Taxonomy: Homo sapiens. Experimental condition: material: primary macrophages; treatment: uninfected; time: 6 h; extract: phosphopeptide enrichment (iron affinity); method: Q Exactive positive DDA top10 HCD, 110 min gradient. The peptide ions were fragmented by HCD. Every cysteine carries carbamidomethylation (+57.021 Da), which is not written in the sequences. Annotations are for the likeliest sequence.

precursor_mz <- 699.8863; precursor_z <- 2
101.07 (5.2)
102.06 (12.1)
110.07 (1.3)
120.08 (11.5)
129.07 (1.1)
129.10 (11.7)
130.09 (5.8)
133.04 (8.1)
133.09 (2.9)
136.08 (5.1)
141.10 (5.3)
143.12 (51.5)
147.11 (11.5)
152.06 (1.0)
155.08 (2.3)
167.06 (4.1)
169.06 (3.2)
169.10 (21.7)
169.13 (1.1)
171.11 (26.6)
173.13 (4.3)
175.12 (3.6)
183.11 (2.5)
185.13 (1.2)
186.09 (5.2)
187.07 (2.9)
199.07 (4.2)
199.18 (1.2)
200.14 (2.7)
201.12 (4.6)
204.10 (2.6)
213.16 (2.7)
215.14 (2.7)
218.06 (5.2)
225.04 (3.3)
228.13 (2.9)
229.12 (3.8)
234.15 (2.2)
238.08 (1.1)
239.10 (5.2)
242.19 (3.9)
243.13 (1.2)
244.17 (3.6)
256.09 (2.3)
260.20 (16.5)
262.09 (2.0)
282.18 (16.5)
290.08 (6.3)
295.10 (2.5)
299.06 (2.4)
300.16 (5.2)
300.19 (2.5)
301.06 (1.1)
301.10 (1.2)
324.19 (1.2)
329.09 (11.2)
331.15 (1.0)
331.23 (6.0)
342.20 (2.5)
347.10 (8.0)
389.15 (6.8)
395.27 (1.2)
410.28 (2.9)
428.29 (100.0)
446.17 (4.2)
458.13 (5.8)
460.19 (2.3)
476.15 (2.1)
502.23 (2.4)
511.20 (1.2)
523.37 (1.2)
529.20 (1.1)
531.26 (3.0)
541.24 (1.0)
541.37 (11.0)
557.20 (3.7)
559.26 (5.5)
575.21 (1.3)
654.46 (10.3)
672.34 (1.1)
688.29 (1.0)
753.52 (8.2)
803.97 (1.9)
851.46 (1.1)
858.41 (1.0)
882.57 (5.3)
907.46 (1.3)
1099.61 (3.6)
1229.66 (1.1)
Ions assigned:
147.11,y1
260.20,y2
331.23,y3
428.29,y4
541.37,y5
654.46,y6
753.52,y7
882.57,y8
1099.61,y10
171.11,b2
300.16,b3
858.41,b8
129.10,y1-H2O
130.09,y1-NH3
242.19,y2-H2O
410.28,y4-H2O
143.12,a2
141.10,internal PA-CO
169.06,internal EG-H2O
169.10,internal PA
185.13,internal AL
187.07,internal EG
201.12,internal EV-CO
213.16,internal VL
215.14,internal LE-CO
218.06,internal GC
229.12,internal EV
243.13,internal LE
262.09,internal CE-CO
282.18,internal IPA
290.08,internal CE
324.19,internal EVL-H2O
329.09,internal EGC-H2O
342.20,internal EVL
347.10,internal EGC
389.15,internal CEV
395.27,internal LIPA
446.17,internal GCEV
460.19,internal LEGC
476.15,internal EGCE
502.23,internal CEVL
102.06,E immonium
133.04,C(cam) immonium
Peptide call: GLEGCEVLIPALK
Confidence: 99%
Also possible: none
Modified residues: only the fixed ones; Calculated mass: 1397.7588 Da; Precursor mass error: -0.6 ppm; Cleavages seen: 10 of 12; Measured neutral mass: 1397.758 Da